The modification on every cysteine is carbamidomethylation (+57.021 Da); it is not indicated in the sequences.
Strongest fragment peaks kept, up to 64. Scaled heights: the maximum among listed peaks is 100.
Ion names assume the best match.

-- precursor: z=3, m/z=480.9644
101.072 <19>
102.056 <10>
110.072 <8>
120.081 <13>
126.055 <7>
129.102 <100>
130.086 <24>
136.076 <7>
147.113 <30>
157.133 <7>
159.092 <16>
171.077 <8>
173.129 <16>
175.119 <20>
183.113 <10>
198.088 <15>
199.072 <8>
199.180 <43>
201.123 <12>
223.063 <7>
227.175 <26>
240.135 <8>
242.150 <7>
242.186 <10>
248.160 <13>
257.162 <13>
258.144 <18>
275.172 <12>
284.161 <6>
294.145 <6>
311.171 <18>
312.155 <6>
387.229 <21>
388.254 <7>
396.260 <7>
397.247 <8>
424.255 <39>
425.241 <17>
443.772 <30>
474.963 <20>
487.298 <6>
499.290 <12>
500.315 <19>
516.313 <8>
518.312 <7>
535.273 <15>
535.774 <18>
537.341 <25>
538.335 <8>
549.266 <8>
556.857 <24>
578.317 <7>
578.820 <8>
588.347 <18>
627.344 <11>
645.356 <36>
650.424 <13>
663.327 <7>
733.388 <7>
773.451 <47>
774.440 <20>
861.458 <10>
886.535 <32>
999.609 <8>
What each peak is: 147.113 -> y1 +K, 275.172 -> y2 +Q, 388.254 -> y3 +I, 516.313 -> y4 +Q, 645.356 -> y5 +E, 773.451 -> y6 +K, 387.229 -> y6(2+), 886.535 -> y7 +L, 443.772 -> y7(2+), 500.315 -> y8(2+) +I, 556.857 -> y9(2+) +L, 129.102 -> y1-H2O, 130.086 -> y1-NH3, 257.162 -> y2-H2O, 258.144 -> y2-NH3, 499.290 -> y4-NH3, 627.344 -> y5-H2O, 198.088 -> b2-H2O, 199.072 -> b2-NH3, 311.171 -> b3-H2O, 312.155 -> b3-NH3, 424.255 -> b4-H2O, 425.241 -> b4-NH3, 537.341 -> b5-H2O, 650.424 -> b6-H2O, 518.312 -> b9-H2O(2+), 101.072 -> a1, 474.963 -> prec-H2O(3+), 173.129 -> internal SI-CO, 183.113 -> internal SI-H2O, 199.180 -> internal IL-CO, 201.123 -> internal SI, 227.175 -> internal IL, 242.150 -> internal QI, 242.186 -> internal LK, 102.056 -> imm. E
Putative peptide: QSILILKEQIQK, very high
Mods: none
Molecular formula: C65H117N17O19
Calculated monoisotopic mass: 1439.8712 Da
Backbone bonds with an ion: 9 of 11
Precursor neutral mass: 1439.871 Da
Order taken from the database: Q1-I3

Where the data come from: Biological source: Homo sapiens. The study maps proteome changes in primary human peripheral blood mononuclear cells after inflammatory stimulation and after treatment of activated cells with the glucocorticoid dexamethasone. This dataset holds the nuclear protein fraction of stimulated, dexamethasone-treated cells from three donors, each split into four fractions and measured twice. Sample details: material: peripheral blood mononuclear cells; treatment: inflammatory stimulation plus dexamethasone; extract: nuclear proteins; method: Q Exactive LC-MS/MS. The sample was digested using trypsin. The method of fragmentation was HCD.